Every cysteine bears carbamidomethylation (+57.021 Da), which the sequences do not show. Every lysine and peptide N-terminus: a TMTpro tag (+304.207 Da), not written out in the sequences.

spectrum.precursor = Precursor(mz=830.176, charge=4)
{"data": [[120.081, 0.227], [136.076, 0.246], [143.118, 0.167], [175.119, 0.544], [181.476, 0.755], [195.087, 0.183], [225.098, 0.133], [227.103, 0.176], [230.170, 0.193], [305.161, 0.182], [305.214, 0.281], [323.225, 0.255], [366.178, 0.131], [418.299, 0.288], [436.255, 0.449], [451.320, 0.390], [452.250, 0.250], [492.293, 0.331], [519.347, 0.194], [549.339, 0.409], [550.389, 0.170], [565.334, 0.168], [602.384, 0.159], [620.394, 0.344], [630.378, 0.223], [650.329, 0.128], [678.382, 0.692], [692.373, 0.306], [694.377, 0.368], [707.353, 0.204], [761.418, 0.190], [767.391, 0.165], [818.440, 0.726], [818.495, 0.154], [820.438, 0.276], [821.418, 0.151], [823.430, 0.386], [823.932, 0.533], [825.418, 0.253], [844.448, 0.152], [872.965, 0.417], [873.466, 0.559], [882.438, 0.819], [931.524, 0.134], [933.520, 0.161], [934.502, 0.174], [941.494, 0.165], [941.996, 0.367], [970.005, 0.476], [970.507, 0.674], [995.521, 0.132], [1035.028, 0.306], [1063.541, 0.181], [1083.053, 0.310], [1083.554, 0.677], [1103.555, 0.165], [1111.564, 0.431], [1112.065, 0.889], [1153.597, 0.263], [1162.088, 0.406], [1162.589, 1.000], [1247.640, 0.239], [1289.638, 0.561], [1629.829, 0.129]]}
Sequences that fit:
- MLEM(ox)GITGPEGHVLSRPEELEAEAVFR (75%)
- M(ox)LEMGITGPEGHVLSRPEELEAEAVFR (20%)
Positional isomers that this scan does not fully resolve.
Precursor neutral mass: 3316.675 Da
Peak annotations, assuming the first: [(120.081, "F immonium"), (175.119, "y1"), (305.161, "y2-NH3"), (305.214, "intact tag"), (436.255, "b1"), (492.293, "y4"), (549.339, "b2"), (678.382, "b3"), (692.373, "y6"), (761.418, "b4-CH4SO"), (818.440, "b5-CH4SO"), (821.418, "y7"), (823.430, "y14²⁺"), (823.932, "y14²⁺+i"), (825.418, "b4"), (872.965, "y15²⁺"), (873.466, "y15²⁺+i"), (882.438, "b5"), (931.524, "b6-CH4SO"), (934.502, "y8"), (941.494, "y16²⁺"), (941.996, "y16²⁺+i"), (970.005, "y17²⁺"), (970.507, "y17²⁺+i"), (995.521, "b6"), (1063.541, "y9"), (1083.053, "y19²⁺"), (1083.554, "y19²⁺+i"), (1111.564, "y20²⁺"), (1112.065, "y20²⁺+i"), (1153.597, "b8"), (1162.088, "y21²⁺"), (1162.589, "y21²⁺+i"), (1289.638, "y11")]

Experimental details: Organisms in this study: Homo sapiens and Mus musculus. The sample: run type: fraction series; material: hippocampus; tmt channels: wild type and Crbn knockout mice (4 each); fraction: 7. Proteolytic enzyme: trypsin. Setup: Orbitrap Eclipse, HCD.